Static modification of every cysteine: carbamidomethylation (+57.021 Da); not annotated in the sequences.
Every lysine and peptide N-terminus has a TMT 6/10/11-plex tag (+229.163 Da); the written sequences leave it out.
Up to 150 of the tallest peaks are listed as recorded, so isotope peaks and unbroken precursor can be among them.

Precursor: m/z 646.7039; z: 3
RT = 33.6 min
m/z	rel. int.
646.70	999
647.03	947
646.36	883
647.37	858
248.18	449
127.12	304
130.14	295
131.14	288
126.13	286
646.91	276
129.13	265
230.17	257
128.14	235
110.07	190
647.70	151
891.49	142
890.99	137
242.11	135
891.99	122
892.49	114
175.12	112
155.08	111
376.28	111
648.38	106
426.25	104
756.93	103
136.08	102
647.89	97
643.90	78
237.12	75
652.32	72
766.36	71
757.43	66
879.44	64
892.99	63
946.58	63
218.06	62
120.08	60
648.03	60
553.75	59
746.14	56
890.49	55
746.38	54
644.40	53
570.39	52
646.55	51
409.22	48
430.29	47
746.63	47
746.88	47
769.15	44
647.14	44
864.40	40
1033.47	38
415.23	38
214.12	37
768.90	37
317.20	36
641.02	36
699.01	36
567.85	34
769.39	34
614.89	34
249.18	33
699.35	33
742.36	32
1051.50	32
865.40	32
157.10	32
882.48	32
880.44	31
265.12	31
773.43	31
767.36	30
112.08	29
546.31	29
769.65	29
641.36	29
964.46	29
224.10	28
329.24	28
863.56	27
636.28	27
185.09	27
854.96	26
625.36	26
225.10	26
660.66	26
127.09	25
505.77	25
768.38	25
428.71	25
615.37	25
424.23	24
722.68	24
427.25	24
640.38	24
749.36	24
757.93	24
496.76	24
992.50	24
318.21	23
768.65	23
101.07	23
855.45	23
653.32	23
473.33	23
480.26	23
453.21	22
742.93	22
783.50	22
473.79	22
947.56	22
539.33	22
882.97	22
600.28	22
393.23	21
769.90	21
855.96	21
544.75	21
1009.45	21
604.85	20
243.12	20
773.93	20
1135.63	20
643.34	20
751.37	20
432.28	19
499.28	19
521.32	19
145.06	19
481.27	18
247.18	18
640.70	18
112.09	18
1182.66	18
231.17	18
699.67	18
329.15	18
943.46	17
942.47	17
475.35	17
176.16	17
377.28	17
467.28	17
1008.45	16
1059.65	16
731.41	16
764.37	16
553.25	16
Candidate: YSGDNLIYKPPGR (high)
Monoisotopic mass: 1937.0776 Da | Precursor mass error: +6.3 ppm | Matched intensity: 52% | Backbone bonds with an ion: 9 of 12 | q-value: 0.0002 | From protein: Endoplasmic reticulum resident protein 44 (Erp44, A6KJF6) | Taxon: Rattus norvegicus | Precursor neutral mass: 1937.090 Da | Order not fixed by the main ion series: G3-D4, P10-G12
Peak identities: y1 (175.12); y4 (426.25); y5 (783.50); y6 (946.58); y6 2+ (473.79); y7 (1059.65); y9 2+ (643.90); y12 2+ (773.43); b1 (393.23); b2 (480.26); b4 (652.32); b5 (766.36); b6 (879.44); b9 2+ (756.93); y4-NH3 (409.22); p-H2O 3+ (640.70); p-NH3 3+ (641.02); p 3+ (646.70); immonium R-NH3 (112.09); immonium Y (136.08); tag ion (230.17); reporter ion (126.13); reporter ion (127.12); reporter ion (128.14); reporter ion (129.13); reporter ion (130.14); reporter ion (131.14); tag ion 13C (231.17); y4 13C (427.25); p-NH3 3+ 13C (641.36); y9 2+ 13C (644.40); p 3+ 13C (647.03); p 3+ 13C2 (647.37); p 3+ 13C3 (647.70); b4 13C (653.32); b9 2+ 13C (757.43); b5 13C (767.36); y12 2+ 13C (773.93); b6 13C (880.44)

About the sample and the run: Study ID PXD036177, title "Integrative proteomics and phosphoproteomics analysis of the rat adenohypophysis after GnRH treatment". Organism(s): Rattus norvegicus. Recorded for this sample: material: adenohypophysis; multiplexed conditions: negative control and GnRH (gonadorelin) treated. Proteins were cut into peptides with trypsin. The peptide ions were fragmented by HCD; the mass spectrometer was Q Exactive HF.